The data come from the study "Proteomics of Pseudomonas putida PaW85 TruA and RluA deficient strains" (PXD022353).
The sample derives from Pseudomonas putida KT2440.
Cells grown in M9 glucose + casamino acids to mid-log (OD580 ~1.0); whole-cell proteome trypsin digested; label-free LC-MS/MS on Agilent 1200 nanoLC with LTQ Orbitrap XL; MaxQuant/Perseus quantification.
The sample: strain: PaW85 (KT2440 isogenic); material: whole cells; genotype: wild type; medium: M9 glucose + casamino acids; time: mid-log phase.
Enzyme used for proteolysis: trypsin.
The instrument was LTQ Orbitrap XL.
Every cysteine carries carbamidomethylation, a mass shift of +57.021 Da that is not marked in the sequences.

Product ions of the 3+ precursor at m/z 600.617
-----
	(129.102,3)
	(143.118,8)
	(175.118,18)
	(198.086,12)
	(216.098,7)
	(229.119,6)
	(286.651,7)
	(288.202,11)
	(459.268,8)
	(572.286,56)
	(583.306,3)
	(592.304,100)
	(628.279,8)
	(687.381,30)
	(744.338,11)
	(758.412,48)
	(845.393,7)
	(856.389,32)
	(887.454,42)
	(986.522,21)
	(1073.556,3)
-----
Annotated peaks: 175.118 is y1 | 572.286 is y5 | 286.651 is y5^2+ | 744.338 is y7 | 845.393 is y8 | 628.279 is b5 | 856.389 is b7
Leading candidate: DRNQNLDVTGDPWGGR
Probability: 0.90
Formula: C74H114N26O27
Intensity explained: 32%
Bonds covered: 6 of 15
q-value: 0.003
Neutral mass: 1798.829 Da
Residues the ladder does not order: D1-N5, L6-D7, G10-D11, P12-G15